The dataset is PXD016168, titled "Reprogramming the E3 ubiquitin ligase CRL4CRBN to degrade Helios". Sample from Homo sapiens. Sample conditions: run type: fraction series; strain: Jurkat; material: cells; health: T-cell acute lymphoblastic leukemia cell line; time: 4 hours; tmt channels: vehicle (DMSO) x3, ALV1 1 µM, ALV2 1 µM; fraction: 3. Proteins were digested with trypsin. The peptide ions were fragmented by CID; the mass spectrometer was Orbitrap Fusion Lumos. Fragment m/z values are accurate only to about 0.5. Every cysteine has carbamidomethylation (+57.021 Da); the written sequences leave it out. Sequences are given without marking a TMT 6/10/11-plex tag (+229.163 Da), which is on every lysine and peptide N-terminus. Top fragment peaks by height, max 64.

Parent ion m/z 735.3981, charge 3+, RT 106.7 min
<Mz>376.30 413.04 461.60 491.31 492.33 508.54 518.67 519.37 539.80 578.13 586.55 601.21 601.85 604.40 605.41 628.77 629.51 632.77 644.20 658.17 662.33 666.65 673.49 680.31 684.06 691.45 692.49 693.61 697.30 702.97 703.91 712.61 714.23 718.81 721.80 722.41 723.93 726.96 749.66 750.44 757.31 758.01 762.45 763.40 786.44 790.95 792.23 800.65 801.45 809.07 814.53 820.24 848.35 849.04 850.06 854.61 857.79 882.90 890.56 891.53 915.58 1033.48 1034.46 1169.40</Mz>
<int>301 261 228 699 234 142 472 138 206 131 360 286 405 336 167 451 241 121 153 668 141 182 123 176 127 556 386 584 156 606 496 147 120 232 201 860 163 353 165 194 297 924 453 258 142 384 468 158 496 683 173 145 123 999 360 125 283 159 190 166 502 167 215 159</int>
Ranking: {"HYPGDFSPALQASLDK": 0.99}
Mods: only the fixed ones | Monoisotopic mass: 2203.1679 Da | Mass error: +2.1 ppm | Bond coverage: 8 of 15 | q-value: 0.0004 | Measured neutral mass: 2203.172 Da
Peak labels: 376.30 y1, 491.31 y2, 604.40 y3, 691.45 y4, 762.45 y5, 890.56 y6, 586.55 y9^2, 1033.48 b7, 601.21 b9^2, 658.17 b10^2, 721.80 b11^2, 757.31 b12^2, 857.79 b14^2, 492.33 y2 13C, 605.41 y3 13C, 763.40 y5 13C